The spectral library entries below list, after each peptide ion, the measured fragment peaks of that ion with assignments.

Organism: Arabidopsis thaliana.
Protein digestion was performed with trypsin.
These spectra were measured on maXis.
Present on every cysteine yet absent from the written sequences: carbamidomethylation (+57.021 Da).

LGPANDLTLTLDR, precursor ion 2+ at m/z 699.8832
718.406=1.00 [y6]
1060.569=0.86 [y9]
614.830=0.72 [y11²⁺]
1131.605=0.69 [y10]
905.438=0.65
361.179=0.65
398.168=0.63
634.279=0.61
276.135=0.59
697.360=0.58
946.515=0.57 [y8]
831.488=0.56 [y7]
314.171=0.55
617.356=0.55 [y5]
423.222=0.52
787.457=0.51
235.109=0.46
878.402=0.43
341.147=0.41
511.257=0.40
843.501=0.39
436.219=0.38 [b5-NH3]
584.283=0.32
854.399=0.32
971.544=0.32
254.150=0.30
756.462=0.30
858.452=0.30
988.417=0.29
1004.514=0.29
658.309=0.28
487.216=0.28
657.405=0.27
360.193=0.27
887.417=0.27
473.235=0.27
547.243=0.27
809.400=0.27
375.203=0.27
873.399=0.26
1037.505=0.26
360.139=0.26
587.333=0.25
662.349=0.25
719.317=0.25
669.354=0.25
767.407=0.24
828.346=0.24
921.472=0.24
999.528=0.23
324.190=0.23
1228.652=0.23 [y11]
729.398=0.23
476.210=0.23
405.159=0.23
612.290=0.22
778.327=0.22
1015.506=0.22
386.236=0.22
572.298=0.21
763.418=0.21
562.317=0.21
1008.512=0.21
358.165=0.21
371.189=0.21
956.519=0.21
1080.568=0.21
403.228=0.21 [y3]
702.335=0.20
262.116=0.20
439.237=0.20
873.296=0.20
628.331=0.20
217.140=0.20
227.099=0.20
886.457=0.19
277.119=0.19
470.228=0.19
781.357=0.19
313.187=0.19
598.324=0.19
602.251=0.19
458.203=0.19
684.314=0.19
595.238=0.19
929.488=0.19 [y8-NH3]
846.463=0.19
674.380=0.18
249.114=0.18
411.224=0.18
628.292=0.18
369.177=0.18
357.180=0.18
1081.530=0.18
427.184=0.18
848.415=0.18
822.414=0.18
492.245=0.18
253.130=0.18
441.210=0.18
Probability correct: 0.99